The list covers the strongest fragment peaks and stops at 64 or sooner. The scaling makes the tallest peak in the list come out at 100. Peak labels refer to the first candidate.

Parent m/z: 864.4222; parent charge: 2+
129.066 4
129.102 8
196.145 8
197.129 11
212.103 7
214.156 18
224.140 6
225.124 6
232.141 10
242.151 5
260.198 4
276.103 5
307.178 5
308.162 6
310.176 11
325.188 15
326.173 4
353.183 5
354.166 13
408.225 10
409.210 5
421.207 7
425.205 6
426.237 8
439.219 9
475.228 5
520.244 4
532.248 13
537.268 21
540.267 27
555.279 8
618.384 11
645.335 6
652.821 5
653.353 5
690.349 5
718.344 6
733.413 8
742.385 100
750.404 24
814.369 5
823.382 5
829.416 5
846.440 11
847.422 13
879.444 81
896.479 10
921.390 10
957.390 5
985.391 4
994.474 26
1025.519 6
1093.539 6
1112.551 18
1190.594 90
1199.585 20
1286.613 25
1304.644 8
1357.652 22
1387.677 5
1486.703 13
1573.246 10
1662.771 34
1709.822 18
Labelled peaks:
y2 260.198
y5 618.384
y6 733.413
y7 896.479
y8 1025.519
y9 1112.551
y10 1199.585
y11 1286.613
y12 1357.652
y13 1486.703
b2 242.151
y1-H2O 129.102
y7-NH3 879.444
b2-H2O 224.140
b2-NH3 225.124
b3-H2O 353.183
b3-NH3 354.166
b4-NH3 425.205
b8-H2O 814.369
a2 214.156
Call: QIEASSSEYDTEKLK
Assignment confidence: high
Also possible: none
Chemical formula: C73H118N18O30 | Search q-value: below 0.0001 | Protein match: Chaperonin GroEL (groL, A0A0B7GQ81) | Protein positions: 351-365

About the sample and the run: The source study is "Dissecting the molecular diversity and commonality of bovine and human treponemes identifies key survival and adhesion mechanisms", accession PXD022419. Conditions of this sample: organism: Treponema phagedenis; material: cell pellet. Proteolysis was carried out with trypsin. Recorded on Q Exactive.